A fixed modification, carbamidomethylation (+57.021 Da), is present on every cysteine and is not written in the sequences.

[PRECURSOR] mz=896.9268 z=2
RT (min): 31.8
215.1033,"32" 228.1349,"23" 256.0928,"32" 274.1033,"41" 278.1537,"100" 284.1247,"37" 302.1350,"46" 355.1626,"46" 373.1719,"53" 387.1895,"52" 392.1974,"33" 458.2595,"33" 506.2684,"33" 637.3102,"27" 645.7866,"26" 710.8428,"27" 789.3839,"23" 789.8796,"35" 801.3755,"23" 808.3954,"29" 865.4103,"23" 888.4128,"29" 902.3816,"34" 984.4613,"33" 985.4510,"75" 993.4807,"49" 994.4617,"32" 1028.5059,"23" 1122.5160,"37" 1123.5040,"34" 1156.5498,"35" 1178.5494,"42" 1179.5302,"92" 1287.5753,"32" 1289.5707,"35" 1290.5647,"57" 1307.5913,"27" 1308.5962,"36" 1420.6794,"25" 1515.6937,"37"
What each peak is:
b2	215.1033
internal DSA-18	256.0928
internal DSA	274.1033
y2	278.1537
b3-18	284.1247
b3	302.1350
b4-18	355.1626
b4	373.1719
internal DSAL	387.1895
y4	506.2684
y5	637.3102
y11-17^2	645.7866
y12^2	710.8428
y14^2	789.8796
b8	808.3954
b9	865.4103
parent-17^2	888.4128
y8	985.4510
b10	993.4807
y9	1122.5160
b11	1156.5498
y10	1179.5302
b12	1287.5753
y11-17	1290.5647
y11	1307.5913
y11 13C	1308.5962
y12	1420.6794
b14	1515.6937
Proposed peptide: VDSALQGHGQYMLN(+0.98)MK (good, 95%)
Modifications: deamidation on N14
Molecular formula: C76H121N21O25S2
Error: +5.9 ppm
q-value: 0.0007
Neutral mass: 1791.839 Da

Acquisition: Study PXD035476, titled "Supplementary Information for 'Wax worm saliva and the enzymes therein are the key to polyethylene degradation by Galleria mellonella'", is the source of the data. Sampled organism(s): Galleria mellonella. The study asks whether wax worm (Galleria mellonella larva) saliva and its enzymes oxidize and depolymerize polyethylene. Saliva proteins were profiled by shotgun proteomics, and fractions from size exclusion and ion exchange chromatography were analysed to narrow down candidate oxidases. The sample: material: saliva; time: larva; medium: beeswax. Protease used: trypsin. These spectra were measured on Q Exactive HF.